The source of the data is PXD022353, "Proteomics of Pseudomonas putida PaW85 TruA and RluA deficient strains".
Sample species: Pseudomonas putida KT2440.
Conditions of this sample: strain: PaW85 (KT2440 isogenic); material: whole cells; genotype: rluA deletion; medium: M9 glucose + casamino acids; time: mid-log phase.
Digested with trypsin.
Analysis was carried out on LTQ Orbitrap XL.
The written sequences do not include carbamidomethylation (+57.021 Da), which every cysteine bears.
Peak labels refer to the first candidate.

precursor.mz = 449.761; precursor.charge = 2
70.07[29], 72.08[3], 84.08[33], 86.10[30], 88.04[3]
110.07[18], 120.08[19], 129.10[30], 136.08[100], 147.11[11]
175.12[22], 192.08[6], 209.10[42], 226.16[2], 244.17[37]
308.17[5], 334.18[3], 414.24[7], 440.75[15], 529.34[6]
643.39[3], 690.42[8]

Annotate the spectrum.
70.07  P immonium
72.08  V immonium
84.08  K-NH3 immonium
86.10  L/I immonium
110.07  H immonium
129.10  y1-H2O
136.08  Y immonium
147.11  y1
209.10  b2
226.16  y2-H2O
244.17  y2
308.17  b3
334.18  internal VAY
414.24  y7^2+
440.75  precursor-H2O^2+
690.42  y6

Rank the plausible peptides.
AHVAYLPK, 0.99

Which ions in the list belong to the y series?
y1, y2, y6 and y7.

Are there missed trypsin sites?
No site was missed.